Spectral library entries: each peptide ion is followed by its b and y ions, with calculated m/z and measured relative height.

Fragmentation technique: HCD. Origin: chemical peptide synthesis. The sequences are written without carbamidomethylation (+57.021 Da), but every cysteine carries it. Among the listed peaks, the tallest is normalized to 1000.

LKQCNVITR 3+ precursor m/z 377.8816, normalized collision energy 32
175.119 410 <y1>, 195.129 10 <y3²⁺>, 242.186 60 <b2>, 276.167 660 <y2>, 322.663 10 <b5²⁺>
370.245 60 <b3>, 389.251 1000 <y3>, 488.319 200 <y4>, 509.777 70 <y8²⁺>, 530.276 50 <b4>
602.362 60 <y5>, 644.318 70 <b5>, 743.387 20 <b6>, 762.393 110 <y6>, 890.451 80 <y7>

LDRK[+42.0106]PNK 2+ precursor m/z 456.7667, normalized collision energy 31
147.113 670 <y1>, 229.118 50 <b2>, 261.156 130 <y2>, 278.166 200 <b4²⁺>, 326.692 160 <b5²⁺>
342.711 650 <y5²⁺>, 358.208 270 <y3>, 383.714 160 <b6²⁺>, 385.219 400 <b3>, 400.225 300 <y6²⁺>
528.314 80 <y4>, 555.325 830 <b4>, 652.378 50 <b5>, 684.415 130 <y5>, 766.421 1000 <b6>
799.442 370 <y6>

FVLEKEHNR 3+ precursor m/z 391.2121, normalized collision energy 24
175.119 10 <y1>, 247.144 90 <b2>, 289.162 30 <y2>, 342.183 150 <y5²⁺>, 406.704 120 <y6²⁺>
426.221 70 <y3>, 463.246 1000 <y7²⁺>, 512.780 260 <y8²⁺>, 555.263 90 <y4>, 683.358 90 <y5>
812.401 40 <y6>

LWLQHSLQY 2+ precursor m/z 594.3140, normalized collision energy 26
182.081 470 <y1>, 300.171 920 <b2>, 310.140 230 <y2>, 383.206 40 <b6²⁺>, 413.255 90 <b3>
423.224 20 <y3>, 439.748 80 <b7²⁺>, 444.732 10 <y7²⁺>, 503.777 580 <b8²⁺>, 510.256 20 <y4>
537.772 90 <y8²⁺>, 541.313 30 <b4>, 647.315 190 <y5>, 678.372 100 <b5>, 765.404 210 <b6>
775.373 150 <y6>, 878.488 500 <b7>, 888.457 1000 <y7>, 1006.547 490 <b8>, 1074.537 190 <y8>

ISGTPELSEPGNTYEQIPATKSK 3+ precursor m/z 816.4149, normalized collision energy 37
147.113 10 <y1>, 201.123 210 <b2>, 234.145 80 <y2>, 258.145 40 <b3>, 316.192 40 <y6²⁺>
359.193 80 <b4>, 362.240 80 <y3>, 463.287 100 <y4>, 534.325 40 <y5>, 585.288 20 <b6>
631.377 1000 <y6>, 744.461 110 <y7>, 767.399 110 <y14²⁺>, 872.520 60 <y8>, 875.436 30 <y16²⁺>
914.447 20 <b9>, 1001.563 80 <y9>, 1045.026 20 <y19²⁺>, 1164.626 50 <y10>, 1265.674 30 <y11>
1436.738 20 <y13>, 1533.791 120 <y14>, 1749.865 10 <y16>

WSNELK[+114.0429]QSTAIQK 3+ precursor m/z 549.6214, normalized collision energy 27
147.113 310 <y1>, 274.119 150 <b2>, 275.171 270 <y2>, 388.255 100 <y3>, 436.717 140 <b6²⁺>
459.293 290 <y4>, 500.746 60 <b7²⁺>, 509.288 340 <y8²⁺>, 517.204 130 <b4>, 560.340 420 <y5>
565.830 180 <y9²⁺>, 630.288 290 <b5>, 647.372 1000 <y6>, 687.373 240 <y11²⁺>, 730.889 550 <y12²⁺>
775.431 790 <y7>, 872.426 100 <b6>, 1017.569 90 <y8>

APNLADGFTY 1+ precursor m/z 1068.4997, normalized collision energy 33
169.097 130 <b2>, 182.081 10 <y1>, 283.140 600 <b3>, 396.224 1000 <b4>, 430.197 10 <y3>
467.261 350 <b5>, 582.288 390 <b6>, 602.246 20 <y5>, 639.310 150 <b7>, 673.283 50 <y6>
786.378 180 <b8>, 887.426 60 <b9>, 997.463 50 <y9>

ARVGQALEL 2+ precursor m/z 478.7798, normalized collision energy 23
132.102 330 <y1>, 228.146 30 <b2>, 261.145 180 <y2>, 292.169 100 <b6²⁺>, 348.711 200 <b7²⁺>
374.229 40 <y3>, 413.233 220 <b8²⁺>, 445.266 20 <y4>, 512.294 100 <b5>, 583.331 480 <b6>
696.415 1000 <b7>, 825.458 720 <b8>